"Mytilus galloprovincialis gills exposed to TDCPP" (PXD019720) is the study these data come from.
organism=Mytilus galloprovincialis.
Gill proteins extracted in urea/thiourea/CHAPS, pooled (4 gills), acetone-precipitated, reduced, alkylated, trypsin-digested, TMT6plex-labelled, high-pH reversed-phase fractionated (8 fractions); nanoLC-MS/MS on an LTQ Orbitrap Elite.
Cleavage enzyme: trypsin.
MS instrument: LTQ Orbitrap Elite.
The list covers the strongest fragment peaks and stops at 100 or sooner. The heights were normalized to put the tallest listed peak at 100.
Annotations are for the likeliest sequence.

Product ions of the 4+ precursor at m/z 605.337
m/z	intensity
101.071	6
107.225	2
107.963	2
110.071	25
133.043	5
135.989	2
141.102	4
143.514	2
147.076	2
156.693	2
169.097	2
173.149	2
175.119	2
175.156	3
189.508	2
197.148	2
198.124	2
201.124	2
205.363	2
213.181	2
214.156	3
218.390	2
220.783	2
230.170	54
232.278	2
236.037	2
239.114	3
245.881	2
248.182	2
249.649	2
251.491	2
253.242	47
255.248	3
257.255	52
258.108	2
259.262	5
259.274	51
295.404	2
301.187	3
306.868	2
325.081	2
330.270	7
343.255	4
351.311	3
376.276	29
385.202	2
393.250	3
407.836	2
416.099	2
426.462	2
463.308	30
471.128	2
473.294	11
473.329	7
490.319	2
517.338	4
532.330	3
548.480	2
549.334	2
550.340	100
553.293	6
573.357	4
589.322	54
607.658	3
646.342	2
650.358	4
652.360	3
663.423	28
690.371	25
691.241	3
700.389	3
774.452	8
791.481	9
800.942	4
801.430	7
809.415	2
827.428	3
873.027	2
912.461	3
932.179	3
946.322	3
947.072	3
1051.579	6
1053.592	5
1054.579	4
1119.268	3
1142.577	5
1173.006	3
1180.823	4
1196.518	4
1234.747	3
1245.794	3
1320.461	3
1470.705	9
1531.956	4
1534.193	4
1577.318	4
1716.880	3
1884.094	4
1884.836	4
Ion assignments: 376.276 (y1) | 463.308 (y2) | 550.340 (y3) | 663.423 (y4) | 791.481 (y5) | 343.255 (b1) | 589.322 (b3) | 690.371 (b4) | 827.428 (b5) | 650.358 (b7 2+) | 532.330 (y3-H2O) | 774.452 (y5-NH3) | 809.415 (b5-H2O) | 201.124 (internal-IS) | 239.114 (internal-TH) | 258.108 (internal-EQ) | 473.294 (internal-K[TMT6plex]D) | 101.071 (imm. Q) | 110.071 (imm. H) | 230.170 (intact tag)
Putative peptide: [TMT6plex]-LMDTHK[TMT6plex]DQAEQISSK[TMT6plex]
Assignment confidence: 0.99
Other possibilities: none close
Mods: a TMT 6/10/11-plex tag on the N-terminus, a TMT 6/10/11-plex tag on K6 and a TMT 6/10/11-plex tag on K15; Formula: C95[13C]12H179N24[15N]3O33S; Calculated mass: 2417.3193 Da; Share of listed intensity explained: 51%; Backbone bonds with an ion: 10 of 14; Protein match: Spectrin alpha (MGAL_10B045158, A0A8B6D810); Position in protein: 324-338; Measured neutral mass: 2417.319 Da; Order taken from the database: M2-D3, K6-D7, Q8-E10